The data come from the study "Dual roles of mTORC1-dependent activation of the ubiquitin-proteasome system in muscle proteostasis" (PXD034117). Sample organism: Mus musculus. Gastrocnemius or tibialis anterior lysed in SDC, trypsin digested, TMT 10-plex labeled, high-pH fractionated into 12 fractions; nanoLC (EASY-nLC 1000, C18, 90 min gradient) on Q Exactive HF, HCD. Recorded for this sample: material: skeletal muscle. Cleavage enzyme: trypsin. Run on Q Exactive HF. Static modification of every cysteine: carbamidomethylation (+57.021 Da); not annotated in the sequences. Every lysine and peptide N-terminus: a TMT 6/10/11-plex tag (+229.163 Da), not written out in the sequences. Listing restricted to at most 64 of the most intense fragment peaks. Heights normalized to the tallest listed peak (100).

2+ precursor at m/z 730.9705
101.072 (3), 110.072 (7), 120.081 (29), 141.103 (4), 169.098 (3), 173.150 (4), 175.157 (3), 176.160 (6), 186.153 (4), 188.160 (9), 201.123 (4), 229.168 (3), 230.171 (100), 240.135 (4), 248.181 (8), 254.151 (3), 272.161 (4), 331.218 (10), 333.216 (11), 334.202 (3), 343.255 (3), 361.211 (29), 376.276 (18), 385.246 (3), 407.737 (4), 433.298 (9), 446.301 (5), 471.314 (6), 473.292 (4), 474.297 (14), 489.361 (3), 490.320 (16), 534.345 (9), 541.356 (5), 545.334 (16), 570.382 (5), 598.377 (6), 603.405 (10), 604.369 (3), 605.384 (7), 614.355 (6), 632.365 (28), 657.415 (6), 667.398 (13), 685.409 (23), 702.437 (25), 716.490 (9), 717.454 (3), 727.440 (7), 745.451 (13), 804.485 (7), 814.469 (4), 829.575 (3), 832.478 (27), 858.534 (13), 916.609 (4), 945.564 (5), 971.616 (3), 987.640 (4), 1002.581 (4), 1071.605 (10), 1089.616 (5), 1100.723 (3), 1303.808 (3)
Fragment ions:
m/z 376.276: y1+ +K
m/z 490.320: y2+ +N
m/z 603.405: y3+ +I
m/z 716.490: y4+ +L
m/z 829.575: y5+ +I
m/z 916.609: y6+ +S
m/z 987.640: y7+ +A
m/z 1100.723: y8+ +L
m/z 361.211: b1+ +M
m/z 474.297: b2+ +L
m/z 545.334: b3+ +A
m/z 632.365: b4+ +S
m/z 745.451: b5+ +I
m/z 858.534: b6+ +L
m/z 971.616: b7+ +I
m/z 473.292: y2-NH3+
m/z 614.355: b4-H2O+
m/z 727.440: b5-H2O+
m/z 333.216: a1+
m/z 446.301: a2+
m/z 604.369: a4+
m/z 717.454: a5+
m/z 254.151: internal LAS-H2O
m/z 272.161: internal LAS
m/z 385.246: internal LASI
m/z 230.171: tag ion
What it could be:
- MLASILINK 0.99
Theoretical neutral mass: 1459.9202 Da; Precursor mass error: +4.3 ppm; Intensity explained: 53%; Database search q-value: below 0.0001; Protein: Protein unc-45 homolog B (Unc45b, Q8CGY6); Neutral mass: 1459.926 Da